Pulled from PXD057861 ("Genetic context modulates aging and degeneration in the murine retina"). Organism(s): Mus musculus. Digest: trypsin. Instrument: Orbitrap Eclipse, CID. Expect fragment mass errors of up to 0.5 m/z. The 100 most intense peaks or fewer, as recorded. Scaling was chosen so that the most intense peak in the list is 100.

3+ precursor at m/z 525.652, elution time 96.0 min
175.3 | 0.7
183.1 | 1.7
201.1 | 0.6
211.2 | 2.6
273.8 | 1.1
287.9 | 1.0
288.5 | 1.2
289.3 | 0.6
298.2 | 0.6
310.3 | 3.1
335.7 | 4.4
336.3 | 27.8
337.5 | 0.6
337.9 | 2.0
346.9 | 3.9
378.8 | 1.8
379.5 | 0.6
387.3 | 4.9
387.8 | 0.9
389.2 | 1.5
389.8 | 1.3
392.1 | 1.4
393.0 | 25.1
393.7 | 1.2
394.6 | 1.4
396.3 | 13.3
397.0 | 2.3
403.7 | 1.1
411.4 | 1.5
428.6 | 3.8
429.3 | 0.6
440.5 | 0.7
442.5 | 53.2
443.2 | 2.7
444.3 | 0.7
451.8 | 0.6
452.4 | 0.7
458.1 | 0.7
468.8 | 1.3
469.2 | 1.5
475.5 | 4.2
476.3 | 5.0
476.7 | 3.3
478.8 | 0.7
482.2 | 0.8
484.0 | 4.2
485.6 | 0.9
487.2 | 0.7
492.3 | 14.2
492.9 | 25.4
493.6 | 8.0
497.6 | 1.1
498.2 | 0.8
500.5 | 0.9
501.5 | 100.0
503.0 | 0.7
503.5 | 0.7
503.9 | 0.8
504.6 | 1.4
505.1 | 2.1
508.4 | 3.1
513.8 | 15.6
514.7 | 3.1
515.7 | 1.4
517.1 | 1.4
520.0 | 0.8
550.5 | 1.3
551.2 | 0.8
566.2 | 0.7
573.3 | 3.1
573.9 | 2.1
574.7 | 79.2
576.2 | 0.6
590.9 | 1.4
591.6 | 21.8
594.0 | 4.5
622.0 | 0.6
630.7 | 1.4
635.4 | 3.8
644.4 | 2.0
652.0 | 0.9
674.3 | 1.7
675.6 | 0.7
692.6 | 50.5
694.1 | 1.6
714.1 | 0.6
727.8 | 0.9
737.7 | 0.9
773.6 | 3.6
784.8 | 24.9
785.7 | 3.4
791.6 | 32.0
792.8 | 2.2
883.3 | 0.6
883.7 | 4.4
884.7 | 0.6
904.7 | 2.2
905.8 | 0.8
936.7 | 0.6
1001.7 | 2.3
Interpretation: [TMTpro]-LGVPIVTDSTLR (very strong, 99%)
Mods: a TMTpro tag on the N-terminus | Monoisotopic mass: 1573.9364 Da | Explained intensity: 72% | Cleavage: one end was not made by the enzyme
Fragment annotation:
336.3,b_4^2
346.9,y_6^2
393.0,b_5^2
396.3,y_7^2
442.5,b_6^2
475.5,b_2
484.0,b_7-H2O^2
501.5,y_9^2
574.7,b_3
591.6,y_5
594.0,b_9^2
692.6,y_6
784.8,b_5
785.7,b_5 isotope
791.6,y_7
792.8,y_7 isotope
883.7,b_6
884.7,b_6 isotope
904.7,y_8
905.8,y_8 isotope
1001.7,y_9